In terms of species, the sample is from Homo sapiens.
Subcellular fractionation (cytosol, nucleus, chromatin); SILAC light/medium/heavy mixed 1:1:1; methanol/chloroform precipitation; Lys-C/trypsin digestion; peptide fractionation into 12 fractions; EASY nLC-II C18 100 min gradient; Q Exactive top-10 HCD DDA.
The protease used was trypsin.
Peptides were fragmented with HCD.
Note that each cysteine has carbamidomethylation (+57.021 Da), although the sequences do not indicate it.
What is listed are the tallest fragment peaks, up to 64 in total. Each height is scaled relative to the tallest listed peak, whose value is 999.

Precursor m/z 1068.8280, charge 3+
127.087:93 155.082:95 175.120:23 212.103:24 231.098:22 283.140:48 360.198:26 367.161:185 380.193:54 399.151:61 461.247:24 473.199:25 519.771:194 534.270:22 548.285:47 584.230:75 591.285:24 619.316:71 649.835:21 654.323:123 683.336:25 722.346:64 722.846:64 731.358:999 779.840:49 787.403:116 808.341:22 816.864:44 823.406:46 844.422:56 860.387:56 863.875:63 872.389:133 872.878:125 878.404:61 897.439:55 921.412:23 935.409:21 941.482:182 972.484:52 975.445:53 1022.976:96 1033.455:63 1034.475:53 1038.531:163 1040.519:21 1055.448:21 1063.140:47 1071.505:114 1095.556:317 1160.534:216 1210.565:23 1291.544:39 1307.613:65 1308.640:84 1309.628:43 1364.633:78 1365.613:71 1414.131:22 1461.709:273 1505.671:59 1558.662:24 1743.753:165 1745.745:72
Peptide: GPAGPPGGPGDKGDPGEDGQPGPDGPPGPAGTTGQR
Confidence: 0.99
Next best: -
Modifications: none | Chemical formula: C133H202N42O51 | Monoisotopic mass: 3203.4504 Da | Error: +3.7 ppm | Explained intensity: 79% | Backbone bonds with an ion: 22 of 35 | Source protein: Collagen alpha-2(V) chain (COL5A2, P05997) | Position in protein: 957-992 | Neutral mass: 3203.462 Da | Stretches of unproven order: G1-P2, A3-G4, P6-G7, P9-D11, K12-D14, P15-D18, P29-A30, G31-T32, G34-Q35
Peak identities: 175.120 y1, 360.198 y3, 461.247 y4, 619.316 y6, 787.403 y8, 844.422 y9, 941.482 y10, 1038.531 y11, 519.771 y11++, 1095.556 y12, 548.285 y12++, 1210.565 y13, 1307.613 y14, 654.323 y14++, 1364.633 y15, 1461.709 y16, 731.358 y16++, 1022.976 y22++, 155.082 b2, 283.140 b4, 380.193 b5, 534.270 b7, 591.285 b8, 860.387 b11, 1160.534 b14, 1558.662 b18, 779.840 b18++, 808.341 b19++, 1743.753 b20, 872.389 b20++, 1055.448 b24++, 722.346 y16-H2O++, 722.846 y16-NH3++, 863.875 b20-NH3++, 1414.131 b33-H2O++, 127.087 a2, 1063.140 p-NH3+++, 212.103 int(PGG), 367.161 int(PGPD), 399.151 int(DPGE), 584.230 int(PGEDGQ)